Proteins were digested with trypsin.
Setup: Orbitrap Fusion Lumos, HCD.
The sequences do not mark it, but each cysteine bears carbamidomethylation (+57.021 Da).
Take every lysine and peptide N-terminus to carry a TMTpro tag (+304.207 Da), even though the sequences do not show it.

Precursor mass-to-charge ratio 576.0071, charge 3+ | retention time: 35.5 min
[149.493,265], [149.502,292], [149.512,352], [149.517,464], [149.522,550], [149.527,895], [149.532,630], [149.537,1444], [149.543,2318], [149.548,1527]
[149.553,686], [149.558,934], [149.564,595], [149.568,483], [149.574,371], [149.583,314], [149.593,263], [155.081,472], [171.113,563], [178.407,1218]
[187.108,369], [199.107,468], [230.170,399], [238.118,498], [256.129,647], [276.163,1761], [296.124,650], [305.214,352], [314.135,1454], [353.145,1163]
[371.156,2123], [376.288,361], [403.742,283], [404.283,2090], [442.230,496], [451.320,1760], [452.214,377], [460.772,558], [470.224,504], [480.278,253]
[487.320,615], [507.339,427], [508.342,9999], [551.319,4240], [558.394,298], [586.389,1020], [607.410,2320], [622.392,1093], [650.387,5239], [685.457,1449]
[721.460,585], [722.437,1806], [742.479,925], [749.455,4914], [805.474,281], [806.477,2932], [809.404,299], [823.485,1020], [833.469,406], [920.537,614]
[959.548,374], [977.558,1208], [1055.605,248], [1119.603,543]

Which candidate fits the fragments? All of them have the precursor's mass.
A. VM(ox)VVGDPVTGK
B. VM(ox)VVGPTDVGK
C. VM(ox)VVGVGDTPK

B, sequence VM(ox)VVGPTDVGK.

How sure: 0.99
Matched peaks:
  451.320 y1
  508.342 y2
  607.410 y3
  722.437 y4
  823.485 y5
  920.537 y6
  460.772 y6^2
  977.558 y7
  404.283 b1
  551.319 b2
  650.387 b3
  749.455 b4
  806.477 b5
  1119.603 b8
  805.474 y5-H2O
  959.548 y7-H2O
  480.278 y7-H2O^2
  487.320 b2-CH4SO
  586.389 b3-CH4SO
  685.457 b4-CH4SO
  742.479 b5-CH4SO
  1055.605 b8-CH4SO
  376.288 a1
  622.392 a3
  721.460 a4
  155.081 int. GP
  171.113 int. PT-CO
  199.107 int. PT
  238.118 int. GPT-H2O
  256.129 int. GPT
  296.124 int. PTD-H2O
  314.135 int. PTD
  371.156 int. GPTD
  470.224 int. PTDVG
  305.214 tag ion